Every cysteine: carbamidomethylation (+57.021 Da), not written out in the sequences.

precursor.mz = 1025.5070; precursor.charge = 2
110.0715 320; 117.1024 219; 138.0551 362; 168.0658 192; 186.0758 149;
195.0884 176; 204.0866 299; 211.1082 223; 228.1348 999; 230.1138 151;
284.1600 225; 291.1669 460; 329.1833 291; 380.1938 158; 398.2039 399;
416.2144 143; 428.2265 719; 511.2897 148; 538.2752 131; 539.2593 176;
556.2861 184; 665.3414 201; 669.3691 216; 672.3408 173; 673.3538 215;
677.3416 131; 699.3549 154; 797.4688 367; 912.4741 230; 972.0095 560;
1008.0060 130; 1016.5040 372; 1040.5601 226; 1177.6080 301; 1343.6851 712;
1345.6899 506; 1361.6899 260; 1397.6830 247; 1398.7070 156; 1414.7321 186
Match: VQTSLCP[Oxidation]AHQDKLQHGSK
Confidence: 65%
Competing matches: VQTSLCPAH[Oxidation]QDKLQHGSK, probability 5%
These differ only in where the modification sits.
Precursor neutral mass: 2048.999 Da
Fragment ions under the best match: 110.0715 immonium H | 195.0884 int. HG | 211.1082 b2-NH3 | 228.1348 b2 | 230.1138 int. QT | 291.1669 y3 | 329.1833 b3 | 398.2039 b4-H2O | 416.2144 b4 | 428.2265 y4 | 511.2897 b5-H2O | 538.2752 y5-H2O | 539.2593 y5-NH3 | 556.2861 y5 | 669.3691 y6 | 672.3408 y12-H2O++ | 797.4688 y7 | 1016.5040 prec-H2O++ | 1040.5601 y9 | 1177.6080 y10 | 1343.6851 y12-H2O | 1361.6899 y12

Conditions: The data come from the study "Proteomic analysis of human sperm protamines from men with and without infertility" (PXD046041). Species of origin: Homo sapiens. Conditions of this sample: material: sperm; extract: acid-extracted protamines, gel bands of protamine 1 and 2. The protease here was trypsin. The measurements were made on Orbitrap Fusion Lumos.